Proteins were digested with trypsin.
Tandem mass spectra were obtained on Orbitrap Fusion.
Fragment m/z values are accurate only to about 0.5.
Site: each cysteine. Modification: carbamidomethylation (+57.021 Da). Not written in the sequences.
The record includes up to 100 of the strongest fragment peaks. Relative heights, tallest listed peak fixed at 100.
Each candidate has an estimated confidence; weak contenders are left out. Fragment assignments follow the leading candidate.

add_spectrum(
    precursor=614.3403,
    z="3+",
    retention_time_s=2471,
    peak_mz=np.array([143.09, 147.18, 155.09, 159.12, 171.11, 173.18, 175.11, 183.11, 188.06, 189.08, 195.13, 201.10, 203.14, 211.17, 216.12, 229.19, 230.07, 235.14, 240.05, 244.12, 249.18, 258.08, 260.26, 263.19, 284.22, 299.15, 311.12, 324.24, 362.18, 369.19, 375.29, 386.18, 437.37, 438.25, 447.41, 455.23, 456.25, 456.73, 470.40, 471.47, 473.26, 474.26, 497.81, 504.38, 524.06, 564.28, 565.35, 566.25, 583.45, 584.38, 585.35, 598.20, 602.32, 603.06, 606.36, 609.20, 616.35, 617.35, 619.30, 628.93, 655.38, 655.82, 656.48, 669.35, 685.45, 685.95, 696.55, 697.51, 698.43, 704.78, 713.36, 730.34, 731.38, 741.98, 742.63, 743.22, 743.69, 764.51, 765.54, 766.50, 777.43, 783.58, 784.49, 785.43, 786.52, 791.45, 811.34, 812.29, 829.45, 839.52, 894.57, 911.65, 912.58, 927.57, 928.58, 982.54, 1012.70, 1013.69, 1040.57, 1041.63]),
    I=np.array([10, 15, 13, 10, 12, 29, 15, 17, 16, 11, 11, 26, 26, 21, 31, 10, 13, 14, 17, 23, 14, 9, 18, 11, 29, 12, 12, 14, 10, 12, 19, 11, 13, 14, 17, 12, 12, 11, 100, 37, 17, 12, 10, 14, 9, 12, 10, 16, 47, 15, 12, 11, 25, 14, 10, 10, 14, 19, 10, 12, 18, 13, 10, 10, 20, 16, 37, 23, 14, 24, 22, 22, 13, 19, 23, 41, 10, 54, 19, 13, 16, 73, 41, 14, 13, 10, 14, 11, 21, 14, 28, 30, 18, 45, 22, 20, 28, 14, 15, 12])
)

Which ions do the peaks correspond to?
147.18 → y1
260.26 → y2
470.40 → y4
583.45 → y5
696.55 → y6
783.58 → y7
911.65 → y8
1012.70 → y9
216.12 → b2
473.26 → b4
602.32 → b5
730.34 → b6
829.45 → b7
791.45 → b14++
455.23 → b4-H2O
713.36 → b6-NH3
456.25 → b4-NH3 or y8++
471.47 → y4 isotope
584.38 → y5 isotope
731.38 → b6 isotope
784.49 → y7 isotope
912.58 → y8 isotope
1013.69 → y9 isotope

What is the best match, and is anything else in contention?
NTEQEQVTQSLLPILK [secure, 99%]

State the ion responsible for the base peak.
The m/z 470.40 peak is y4, meaning the last 4 residues (PILK), charge 1+.

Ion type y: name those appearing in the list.
y1, y2, y4, y5, y6, y7, y8 and y9.